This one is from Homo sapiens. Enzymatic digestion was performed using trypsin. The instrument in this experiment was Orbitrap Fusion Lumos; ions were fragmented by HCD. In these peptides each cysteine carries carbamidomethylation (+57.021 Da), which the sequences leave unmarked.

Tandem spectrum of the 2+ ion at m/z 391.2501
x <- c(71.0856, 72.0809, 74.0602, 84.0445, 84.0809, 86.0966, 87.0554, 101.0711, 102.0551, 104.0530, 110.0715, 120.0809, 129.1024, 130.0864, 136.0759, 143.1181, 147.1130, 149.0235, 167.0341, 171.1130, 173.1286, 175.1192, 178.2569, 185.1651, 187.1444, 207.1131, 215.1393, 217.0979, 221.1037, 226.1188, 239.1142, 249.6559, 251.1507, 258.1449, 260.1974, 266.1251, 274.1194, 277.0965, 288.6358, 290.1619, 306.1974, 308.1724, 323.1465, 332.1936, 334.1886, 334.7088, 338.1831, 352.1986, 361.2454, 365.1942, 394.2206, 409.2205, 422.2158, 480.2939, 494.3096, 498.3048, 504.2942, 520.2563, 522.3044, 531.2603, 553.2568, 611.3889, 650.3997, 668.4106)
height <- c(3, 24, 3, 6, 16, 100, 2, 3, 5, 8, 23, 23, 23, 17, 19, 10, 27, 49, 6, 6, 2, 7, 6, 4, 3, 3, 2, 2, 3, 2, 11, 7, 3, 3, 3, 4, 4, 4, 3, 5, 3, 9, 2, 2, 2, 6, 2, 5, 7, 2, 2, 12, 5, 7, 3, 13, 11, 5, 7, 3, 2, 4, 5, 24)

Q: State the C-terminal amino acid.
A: Lysine (K)

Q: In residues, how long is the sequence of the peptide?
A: 7 residues long.

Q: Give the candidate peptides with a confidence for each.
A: LGIHTIK - 99%

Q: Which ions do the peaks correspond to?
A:
T immonium: 74.06
K-NH3 immonium: 84.08
L/I immonium: 86.10
H immonium: 110.07
y1-H2O: 129.10
y1-NH3: 130.09
a2: 143.12
y1: 147.11
b2: 171.11
internal-TI-CO: 187.14
internal-TI: 215.14
internal-HT-H2O: 221.10
internal-HT: 239.11
y4++: 249.66
internal-IH: 251.15
y2: 260.20
y5++: 306.20
internal-GIH: 308.17
internal-IHT-H2O: 334.19
y6++: 334.71
internal-IHT: 352.20
y3: 361.25
internal-GIHT: 409.22
y4-H2O: 480.29
a5: 494.31
y4: 498.30
b5-H2O: 504.29
b5: 522.30
y5: 611.39
y6-H2O: 650.40
y6: 668.41

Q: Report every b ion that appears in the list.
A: b2 and b5.